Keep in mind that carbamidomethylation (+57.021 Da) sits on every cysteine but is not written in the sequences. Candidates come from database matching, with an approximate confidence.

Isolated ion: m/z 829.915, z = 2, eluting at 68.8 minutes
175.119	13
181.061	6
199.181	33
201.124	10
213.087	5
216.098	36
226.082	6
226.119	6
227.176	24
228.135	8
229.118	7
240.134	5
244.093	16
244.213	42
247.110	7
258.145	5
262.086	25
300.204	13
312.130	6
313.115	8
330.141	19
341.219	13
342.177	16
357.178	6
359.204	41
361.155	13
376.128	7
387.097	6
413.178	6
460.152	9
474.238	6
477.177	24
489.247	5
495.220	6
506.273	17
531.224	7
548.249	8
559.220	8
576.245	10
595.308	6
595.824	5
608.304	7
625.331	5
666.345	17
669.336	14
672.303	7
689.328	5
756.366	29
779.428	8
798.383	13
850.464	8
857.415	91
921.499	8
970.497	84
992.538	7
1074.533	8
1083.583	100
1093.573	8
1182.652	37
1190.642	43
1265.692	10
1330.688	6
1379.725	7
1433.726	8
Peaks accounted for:
mz,ion
175.119,y1
199.181,LI-CO internal
216.098,b2
227.176,LI internal
247.110,M[Oxidation]V internal
262.086,NM[Oxidation] internal
312.130,b3-H2O
313.115,b3-NH3
330.141,b3
342.177,y3-NH3
359.204,y3
361.155,NM[Oxidation]V internal
376.128,NNM[Oxidation] internal
413.178,b4-CH4SO
460.152,b4-NH3
474.238,NM[Oxidation]VL internal
477.177,b4
489.247,y4-NH3
506.273,y4
548.249,a5
559.220,b5-NH3
576.245,b5
625.331,b6-CH4SO
669.336,y5
672.303,b6-NH3
689.328,b6
756.366,y6
857.415,y7
970.497,y8
1083.583,y9
1182.652,y10
1265.692,y11-CH4SO
1379.725,y12-CH4SO
Suggested sequence: TNNM[Oxidation]VLITSYFPSR [99%]
Mods: oxidation on M4; Calculated monoisotopic mass: 1657.8134 Da; Cleavages seen: 11 of 13; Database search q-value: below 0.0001; Taxon: Entamoeba histolytica; Neutral mass: 1657.815 Da

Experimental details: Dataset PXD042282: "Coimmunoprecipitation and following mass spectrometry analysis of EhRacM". The sample was taken from Entamoeba histolytica HM-1:IMSS. Recorded for this sample: strain: HM-1:IMSS; material: trophozoites; genotype: HA-EhRacM overexpression; treatment: DSP crosslinking; medium: BIS medium; extract: anti-HA co-immunoprecipitation eluate. The enzyme used for digestion was trypsin. The measurements were made on Orbitrap Fusion Lumos.